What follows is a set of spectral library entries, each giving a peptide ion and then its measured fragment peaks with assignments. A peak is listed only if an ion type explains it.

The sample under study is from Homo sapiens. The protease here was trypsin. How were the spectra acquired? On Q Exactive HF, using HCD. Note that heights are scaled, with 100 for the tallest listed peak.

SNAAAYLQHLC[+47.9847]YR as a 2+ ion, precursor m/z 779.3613
175.119;100.0 = y1
338.183;74.8 = y2
273.120;29.1 = b3
110.072;28.8 = Imm-H
202.083;27.0 = b2
136.076;18.0 = Imm-Y
1070.555;17.1 = b10 isotope
1069.544;12.9 = b10
489.179;12.1 = y3
344.157;11.5 = b4
1143.536;8.6 = y8
980.465;7.2 = y7
850.359;6.8 = y6-NH3
1214.568;6.8 = y9
158.092;5.6 = y1-NH3
398.167;5.3 = b5-NH3
415.193;5.2 = b5
How sure: highly likely, 90%

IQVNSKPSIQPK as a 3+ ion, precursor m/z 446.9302
147.113;100.0 = y1
129.102;79.4 = y1-H2O
669.395;54.0 = y6
244.166;31.9 = y2
130.086;29.7 = y1-NH3
242.151;24.9 = b2
604.836;19.2 = y11-NH3^2
101.071;16.7 = Imm-Q
604.345;11.8 = y11-H2O^2
549.320;10.7 = y10^2
499.789;9.6 = y9^2
335.202;8.4 = y6^2
884.532;7.8 = y8
225.125;7.4 = b2-NH3
226.156;7.2 = y2-H2O
613.351;7.1 = y11^2
998.568;6.9 = y9
How sure: almost certain, 99%